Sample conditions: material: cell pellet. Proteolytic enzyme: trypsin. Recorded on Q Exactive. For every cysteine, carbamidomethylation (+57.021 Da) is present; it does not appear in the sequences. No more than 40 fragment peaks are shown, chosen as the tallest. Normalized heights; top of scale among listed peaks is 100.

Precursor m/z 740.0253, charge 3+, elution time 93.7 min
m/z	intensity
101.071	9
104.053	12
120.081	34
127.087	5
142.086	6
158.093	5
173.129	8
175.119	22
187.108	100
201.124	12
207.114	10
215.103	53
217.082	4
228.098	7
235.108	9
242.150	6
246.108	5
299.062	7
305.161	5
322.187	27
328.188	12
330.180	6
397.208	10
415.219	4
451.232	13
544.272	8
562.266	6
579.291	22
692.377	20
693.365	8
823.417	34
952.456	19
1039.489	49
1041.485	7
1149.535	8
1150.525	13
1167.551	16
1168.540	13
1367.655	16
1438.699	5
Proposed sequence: DVLSFMSASLQSEMLQEFR (99%)
Formula: C96H152N24O32S2; Monoisotopic mass: 2217.0446 Da; Precursor mass error: +4.3 ppm; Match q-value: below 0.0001; Neutral mass: 2217.054 Da; Order not fixed by the main ion series: D1-V2, F5-S7, S9-L10
Peak annotations: 187.108 -> a2 | 215.103 -> b2 | 1039.489 -> y8 | 120.081 -> immonium F | 823.417 -> y6 | 322.187 -> y2 | 175.119 -> y1 | 579.291 -> y4 | 692.377 -> y5 | 952.456 -> y7 | 1167.551 -> y9 | 1367.655 -> y11 | 1150.525 -> y9-NH3 | 451.232 -> y3 | 104.053 -> immonium M | 201.124 -> LS internal | 328.188 -> b3 | 397.208 -> b4-H2O | 207.114 -> SF-CO internal | 235.108 -> SF internal | 101.071 -> immonium Q | 544.272 -> b5-H2O | 1149.535 -> y9-H2O | 173.129 -> LS-CO internal | 228.098 -> SAS-H2O internal | 242.150 -> LQ internal | 562.266 -> y4-NH3 | 158.093 -> y1-NH3 | 1438.699 -> y12 | 246.108 -> SAS internal | 305.161 -> y2-NH3 | 217.082 -> SE internal | 415.219 -> b4